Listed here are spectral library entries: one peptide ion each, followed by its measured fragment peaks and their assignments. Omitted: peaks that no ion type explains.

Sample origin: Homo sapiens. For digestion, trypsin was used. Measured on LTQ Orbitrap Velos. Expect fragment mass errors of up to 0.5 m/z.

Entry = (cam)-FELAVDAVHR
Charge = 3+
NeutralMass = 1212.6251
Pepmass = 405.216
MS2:
175.18 / 61 y1
177.13 / 176 a1
206.18 / 41 y3^2
299.32 / 141 y5^2
306.23 / 225 a2
312.24 / 244 y2
334.23 / 148 b2
348.74 / 172 y6^2
411.36 / 164 y3
441.00 / 1000 y8^2
482.37 / 170 y4
496.51 / 198 y9-H2O^2
505.46 / 134 y9^2
518.30 / 66 b4
597.39 / 241 y5
598.42 / 80 y5 iso1
696.51 / 105 y6
697.53 / 44 y6 iso1
732.42 / 47 b6
Confidence in the match: 85%
Lower-ranked matches: FE(cam)LAVDAVHR (prob. 5%)